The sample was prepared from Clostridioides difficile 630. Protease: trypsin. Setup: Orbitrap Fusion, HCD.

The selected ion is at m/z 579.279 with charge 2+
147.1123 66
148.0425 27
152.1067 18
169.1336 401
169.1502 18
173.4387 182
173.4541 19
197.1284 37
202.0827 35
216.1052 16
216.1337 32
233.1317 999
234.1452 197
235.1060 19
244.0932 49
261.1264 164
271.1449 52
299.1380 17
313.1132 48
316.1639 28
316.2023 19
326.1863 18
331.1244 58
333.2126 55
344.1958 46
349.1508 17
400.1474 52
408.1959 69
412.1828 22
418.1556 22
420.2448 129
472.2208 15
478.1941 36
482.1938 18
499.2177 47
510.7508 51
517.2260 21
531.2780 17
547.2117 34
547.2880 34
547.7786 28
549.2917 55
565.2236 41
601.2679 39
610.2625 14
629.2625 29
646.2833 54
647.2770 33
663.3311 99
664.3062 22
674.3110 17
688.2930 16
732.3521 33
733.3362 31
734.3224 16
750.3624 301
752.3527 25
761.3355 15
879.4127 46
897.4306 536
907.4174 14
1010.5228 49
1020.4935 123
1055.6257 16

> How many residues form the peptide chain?
Peptide length = 10 residues.

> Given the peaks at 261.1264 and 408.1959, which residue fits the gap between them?
Observed 147.0695, residue mass 147.0684, matched to phenylalanine (F).

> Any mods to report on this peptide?
Yes. To be listed: oxidation on M1.

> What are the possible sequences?
M[Oxidation]IFSNESVSK (confidence 0.99)

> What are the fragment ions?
{"233.1317": "a2+", "897.4306": "y8+", "750.3624": "y7+", "234.1452": "y2+", "261.1264": "b2+", "420.2448": "y4+", "663.3311": "y6+", "408.1959": "b3+", "147.1123": "y1+", "331.1244": "internal SNE", "333.2126": "y3+", "549.2917": "y5+", "1010.5228": "y9+", "244.0932": "internal NE", "313.1132": "internal SNE-H2O", "879.4127": "y8-H2O+", "344.1958": "b3-CH4SO+", "197.1284": "b2-CH4SO+", "478.1941": "internal FSNE", "202.0827": "internal SN", "732.3521": "y7-H2O+", "216.1337": "y2-H2O+", "733.3362": "y7-NH3+", "418.1556": "internal SNES", "235.1060": "internal FS", "349.1508": "internal FSN", "531.2780": "y5-H2O+", "674.3110": "b6-CH4SO+"}

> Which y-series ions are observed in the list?
y1, y2, y3, y4, y5, y6, y7, y8 and y9.